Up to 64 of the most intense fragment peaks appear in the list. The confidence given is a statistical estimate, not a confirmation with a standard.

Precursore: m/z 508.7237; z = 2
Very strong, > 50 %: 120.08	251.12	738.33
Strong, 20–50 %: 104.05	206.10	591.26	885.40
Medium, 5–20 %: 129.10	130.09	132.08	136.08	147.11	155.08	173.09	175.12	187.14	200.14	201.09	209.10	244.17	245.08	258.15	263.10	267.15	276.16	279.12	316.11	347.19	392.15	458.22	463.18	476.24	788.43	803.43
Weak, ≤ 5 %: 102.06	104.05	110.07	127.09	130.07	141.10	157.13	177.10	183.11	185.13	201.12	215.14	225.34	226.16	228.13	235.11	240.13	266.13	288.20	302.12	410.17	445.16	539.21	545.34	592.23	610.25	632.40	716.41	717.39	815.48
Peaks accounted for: y1 +K 147.11, y2 +E 276.16, y3 +A 347.19, y4 +E 476.24, y5 +D 591.26, y6 +F 738.33, y7 +F 885.40, b2 +MF 279.12, y1-H2O 129.10, y1-NH3 130.09, y2-H2O 258.15, y4-H2O 458.22, a2 251.12, int. EA-CO 173.09, int. EA 201.09, int. FD-CO 235.11, int. DE 245.08, int. FD 263.10, int. DEA 316.11, int. FDE 392.15, int. FFD 410.17, int. DEAE 445.16, int. FDEA 463.18, int. FFDE 539.21, imm. E 102.06, imm. M 104.05, imm. F 120.08
Top hit: MFFDEAEK
Est. probability: 99%
PTMs: none
Mass error: +0.8 ppm
Cleavages seen: 7 of 7
Precursor neutral mass: 1015.433 Da

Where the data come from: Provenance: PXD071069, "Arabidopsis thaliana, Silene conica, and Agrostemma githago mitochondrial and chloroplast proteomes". The study asks how loss of mitochondrial tRNA and ribosomal protein genes has reshaped the mitochondrial translation machinery, by comparing proteomes of purified mitochondria, purified chloroplasts and total leaf tissue across flowering plants with different mitochondrial gene content. Two biological replicates were taken per species and sample type. This subset holds the Arabidopsis thaliana purified chloroplast replicates. Recorded for this sample: organism: Arabidopsis thaliana; strain: Col-0; material: purified chloroplasts from rosette leaves; time: about 9 weeks after sowing; medium: potting mix, short day (10 h light); extract: PreOmics iST lysis, S-trap tryptic digest. Enzyme: trypsin. The measurements used Q Exactive HF as the mass spectrometer and HCD for fragmentation.